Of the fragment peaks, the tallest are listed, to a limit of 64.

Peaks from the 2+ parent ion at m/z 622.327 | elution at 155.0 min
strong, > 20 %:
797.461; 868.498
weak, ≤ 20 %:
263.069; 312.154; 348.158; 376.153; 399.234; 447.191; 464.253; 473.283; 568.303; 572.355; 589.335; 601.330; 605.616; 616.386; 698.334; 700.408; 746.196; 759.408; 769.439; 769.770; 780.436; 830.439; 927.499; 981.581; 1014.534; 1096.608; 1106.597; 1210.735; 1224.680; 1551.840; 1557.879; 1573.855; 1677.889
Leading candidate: M[Oxidation]DLAPQVQGLR (prob. 0.99)
Mods: oxidation on M1 | Calculated mass: 1242.6391 Da | Bond coverage: 7 of 10 | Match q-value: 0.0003
Peak identities: 263.07 b2, 312.15 b3-64, 348.16 a3, 376.15 b3, 399.23 y7^2, 447.19 b4, 473.28 y4, 572.36 y5, 700.41 y6, 780.44 y7-17, 797.46 y7, 868.50 y8, 981.58 y9, 1096.61 y10

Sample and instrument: Organism: Physcomitrium patens. Protease: trypsin. Measurements were performed with LTQ Orbitrap Velos as the instrument.